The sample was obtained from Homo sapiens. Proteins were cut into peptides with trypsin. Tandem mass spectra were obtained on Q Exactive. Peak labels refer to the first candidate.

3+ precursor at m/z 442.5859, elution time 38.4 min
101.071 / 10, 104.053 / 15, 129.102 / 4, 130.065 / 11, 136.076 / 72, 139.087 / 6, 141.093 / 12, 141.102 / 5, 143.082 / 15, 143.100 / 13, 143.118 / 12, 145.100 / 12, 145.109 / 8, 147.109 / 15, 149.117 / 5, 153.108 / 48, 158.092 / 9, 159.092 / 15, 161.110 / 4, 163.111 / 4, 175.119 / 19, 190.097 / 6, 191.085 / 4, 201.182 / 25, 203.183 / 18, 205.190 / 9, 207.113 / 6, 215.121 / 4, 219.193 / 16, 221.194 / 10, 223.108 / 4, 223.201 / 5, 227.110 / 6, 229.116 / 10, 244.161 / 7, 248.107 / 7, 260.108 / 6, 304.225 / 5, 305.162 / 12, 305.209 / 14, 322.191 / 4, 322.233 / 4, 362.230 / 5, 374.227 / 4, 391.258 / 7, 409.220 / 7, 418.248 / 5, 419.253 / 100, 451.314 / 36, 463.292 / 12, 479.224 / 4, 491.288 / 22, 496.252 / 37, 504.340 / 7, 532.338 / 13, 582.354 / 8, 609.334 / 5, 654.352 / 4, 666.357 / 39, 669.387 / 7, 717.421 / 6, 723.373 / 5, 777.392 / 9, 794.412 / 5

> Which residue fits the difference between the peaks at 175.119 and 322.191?
The gap is 147.072, which matches phenylalanine (F), residue mass 147.068.

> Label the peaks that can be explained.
[(175.119, "y1 +R"), (322.191, "y2 +F"), (409.220, "y3 +S"), (496.252, "y4 +S"), (609.334, "y5 +I"), (666.357, "y6 +G"), (794.412, "y7 +Q"), (419.253, "b1 +[iTRAQ8plex]-N"), (532.338, "b2 +L"), (717.421, "b4 +QG"), (158.092, "y1-NH3"), (305.162, "y2-NH3"), (479.224, "y4-NH3"), (777.392, "y7-NH3"), (391.258, "a1"), (504.340, "a2"), (101.071, "imm(Q)")]

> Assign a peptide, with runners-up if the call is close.
[iTRAQ8plex]-NLQGISSFR, 0.99

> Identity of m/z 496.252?
Identity of m/z 496.252: y4 - the last 4 residues (SSFR), charge 1+.

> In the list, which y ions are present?
y1, y2, y3, y4, y5, y6 and y7.

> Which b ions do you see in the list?
b1, b2 and b4.

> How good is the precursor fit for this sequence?
Calculation gives m/z 442.5875, hence an error of -3.6 ppm.